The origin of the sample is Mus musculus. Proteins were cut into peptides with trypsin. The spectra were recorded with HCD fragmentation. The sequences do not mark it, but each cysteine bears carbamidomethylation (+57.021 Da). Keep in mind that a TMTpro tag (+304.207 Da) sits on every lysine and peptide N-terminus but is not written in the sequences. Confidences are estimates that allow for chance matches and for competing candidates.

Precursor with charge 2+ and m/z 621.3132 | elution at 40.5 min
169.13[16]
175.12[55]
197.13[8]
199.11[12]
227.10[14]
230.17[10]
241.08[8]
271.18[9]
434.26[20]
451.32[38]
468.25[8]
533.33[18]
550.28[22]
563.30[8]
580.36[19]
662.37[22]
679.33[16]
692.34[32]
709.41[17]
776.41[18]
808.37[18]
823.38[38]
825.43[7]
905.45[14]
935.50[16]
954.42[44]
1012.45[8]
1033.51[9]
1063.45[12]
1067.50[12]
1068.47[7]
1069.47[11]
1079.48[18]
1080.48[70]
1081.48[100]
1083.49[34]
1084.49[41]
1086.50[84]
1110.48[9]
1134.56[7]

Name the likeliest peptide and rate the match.
EEEMMIR
Certainty: firm
Competing matches: none in contention

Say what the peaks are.
y1 = 175.12, y4 = 550.28, y5 = 679.33, y6 = 808.37, b1 = 434.26, b2 = 563.30, b3 = 692.34, b4 = 823.38, b5 = 954.42, b6 = 1067.50, y2-NH3 = 271.18

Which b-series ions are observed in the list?
b1, b2, b3, b4, b5 and b6.

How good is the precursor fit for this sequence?
The calculated value is m/z 621.3131, and the resulting error is +0.2 ppm.

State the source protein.
Splicing factor, proline- and glutamine-rich (Sfpq, Q8VIJ6), residues 567 to 573.